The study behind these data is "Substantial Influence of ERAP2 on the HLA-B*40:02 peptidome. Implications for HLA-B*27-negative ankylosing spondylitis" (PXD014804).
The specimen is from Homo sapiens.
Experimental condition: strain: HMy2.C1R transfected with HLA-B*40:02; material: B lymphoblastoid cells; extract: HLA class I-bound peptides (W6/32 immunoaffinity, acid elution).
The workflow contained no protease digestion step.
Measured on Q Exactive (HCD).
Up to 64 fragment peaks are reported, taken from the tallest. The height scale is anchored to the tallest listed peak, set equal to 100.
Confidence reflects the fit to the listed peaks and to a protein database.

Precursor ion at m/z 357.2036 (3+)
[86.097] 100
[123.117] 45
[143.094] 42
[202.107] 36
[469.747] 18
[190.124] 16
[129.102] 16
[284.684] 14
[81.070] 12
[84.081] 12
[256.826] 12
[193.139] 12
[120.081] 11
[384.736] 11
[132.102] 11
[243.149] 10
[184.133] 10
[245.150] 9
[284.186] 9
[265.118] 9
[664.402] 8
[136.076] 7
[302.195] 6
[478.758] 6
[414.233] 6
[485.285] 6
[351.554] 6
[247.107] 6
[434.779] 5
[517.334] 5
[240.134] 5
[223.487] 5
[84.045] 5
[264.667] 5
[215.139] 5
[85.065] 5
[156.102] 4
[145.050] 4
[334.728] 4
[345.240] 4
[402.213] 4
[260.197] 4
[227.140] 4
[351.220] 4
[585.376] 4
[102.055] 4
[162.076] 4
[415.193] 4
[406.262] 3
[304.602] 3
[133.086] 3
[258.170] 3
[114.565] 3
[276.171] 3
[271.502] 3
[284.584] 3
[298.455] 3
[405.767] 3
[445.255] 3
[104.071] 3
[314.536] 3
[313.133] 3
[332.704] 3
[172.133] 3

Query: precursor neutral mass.
1068.589 Da, found by subtracting 1.00728 from the m/z and multiplying the difference by 3.

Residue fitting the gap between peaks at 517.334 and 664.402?
The observed gap, 147.068, agrees with the residue mass of phenylalanine (F), 147.068.

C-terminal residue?
Leucine or isoleucine (L/I).

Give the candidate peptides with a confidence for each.
IEYFKEKL
How sure: confident
Also possible: none

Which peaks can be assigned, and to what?
84.05 imm(E-H2O), 84.08 imm(K-NH3), 86.10 imm(L/I), 102.06 imm(E), 120.08 imm(F), 132.10 y1, 136.08 imm(Y), 215.14 a2, 260.20 y2, 332.70 y5(2+), 414.23 y6(2+), 478.76 y7(2+), 517.33 y4, 664.40 y5

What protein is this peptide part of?
Mini-chromosome maintenance complex-binding protein (MCMBP, Q9BTE3), residues 33 to 40.

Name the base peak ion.
m/z 86.097: imm(L/I), the immonium ion of leucine or isoleucine.

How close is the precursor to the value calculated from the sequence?
The calculated m/z is 357.2025, so the error is +3.2 ppm.

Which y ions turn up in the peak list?
y1, y2, y4, y5, y6 and y7.